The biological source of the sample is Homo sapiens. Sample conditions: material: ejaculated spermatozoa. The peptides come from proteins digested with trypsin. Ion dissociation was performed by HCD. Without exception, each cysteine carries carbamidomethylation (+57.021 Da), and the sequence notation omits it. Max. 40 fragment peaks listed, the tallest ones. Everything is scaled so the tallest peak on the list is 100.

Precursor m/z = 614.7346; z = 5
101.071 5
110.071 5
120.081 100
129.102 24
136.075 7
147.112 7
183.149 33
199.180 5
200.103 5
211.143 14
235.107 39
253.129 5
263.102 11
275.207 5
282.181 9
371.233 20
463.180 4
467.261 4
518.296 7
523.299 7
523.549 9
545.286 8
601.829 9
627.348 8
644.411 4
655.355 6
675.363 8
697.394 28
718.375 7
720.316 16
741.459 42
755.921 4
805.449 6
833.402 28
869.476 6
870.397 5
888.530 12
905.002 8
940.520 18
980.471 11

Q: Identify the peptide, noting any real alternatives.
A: DFAEKELFPIAAQVDKEHLFPAAQVKK
Match confidence: 99%

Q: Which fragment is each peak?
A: 101.07 immonium Q, 110.07 immonium H, 120.08 immonium F, 129.10 y1-H2O, 147.11 y1, 183.15 internal-PI-CO, 200.10 internal-AQ, 211.14 internal-PI, 235.11 a2, 263.10 b2, 275.21 y2, 282.18 internal-PIA, 371.23 y7 2+, 463.18 b4, 467.26 internal-PAAQV, 518.30 internal-KELF, 627.35 y17 3+, 644.41 y6, 697.39 y19 3+, 720.32 b6, 741.46 y7, 755.92 y13 2+, 805.45 y14 2+, 833.40 b7, 869.48 y15 2+, 888.53 y8, 905.00 y16 2+, 940.52 y17 2+, 980.47 b8